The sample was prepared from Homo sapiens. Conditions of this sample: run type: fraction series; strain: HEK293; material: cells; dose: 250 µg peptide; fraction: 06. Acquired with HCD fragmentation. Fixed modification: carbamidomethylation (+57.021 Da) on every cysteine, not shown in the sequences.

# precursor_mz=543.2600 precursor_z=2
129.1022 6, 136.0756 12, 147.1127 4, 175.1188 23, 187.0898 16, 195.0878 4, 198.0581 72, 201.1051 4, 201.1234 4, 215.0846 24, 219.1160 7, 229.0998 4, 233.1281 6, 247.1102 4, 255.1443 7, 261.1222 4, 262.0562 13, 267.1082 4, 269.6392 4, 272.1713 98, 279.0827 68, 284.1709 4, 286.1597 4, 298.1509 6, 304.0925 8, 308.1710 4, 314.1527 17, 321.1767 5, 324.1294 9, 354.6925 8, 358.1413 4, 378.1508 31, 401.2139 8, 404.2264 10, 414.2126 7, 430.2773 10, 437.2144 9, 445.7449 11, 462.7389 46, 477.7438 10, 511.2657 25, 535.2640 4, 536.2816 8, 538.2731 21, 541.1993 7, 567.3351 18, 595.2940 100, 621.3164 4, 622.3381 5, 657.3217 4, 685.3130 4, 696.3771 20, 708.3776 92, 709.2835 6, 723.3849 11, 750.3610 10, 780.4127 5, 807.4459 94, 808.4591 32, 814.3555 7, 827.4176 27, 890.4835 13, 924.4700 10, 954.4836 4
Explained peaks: 175.1188: y1; 195.0878: internal GH; 215.0846: b2-CH4SO; 219.1160: internal M[+15.9949]V-CO; 247.1102: internal M[+15.9949]V; 255.1443: y2-NH3; 267.1082: internal HE; 269.6392: y4++; 272.1713: y2; 279.0827: b2; 298.1509: y5++; 308.1710: internal LGH; 314.1527: b3-CH4SO; 324.1294: internal GHE; 354.6925: y6++; 378.1508: b3; 401.2139: y3; 404.2264: y7++; 437.2144: internal LGHE; 445.7449: y8-CH4SO++; 477.7438: y8++; 511.2657: precursor-CH4SO++; 538.2731: y4; 595.2940: y5; 621.3164: b6-CH4SO; 657.3217: a6; 685.3130: b6; 708.3776: y6; 750.3610: b7-CH4SO; 807.4459: y7; 814.3555: b7; 890.4835: y8-CH4SO; 954.4836: y8
ID: MM[+15.9949]VLGHEPR (90%)
Modifications: oxidation on M2
Formula: C45H76N14O13S2
Calculated monoisotopic mass: 1084.5158 Da
Species: Homo sapiens
Residues the ladder does not order: none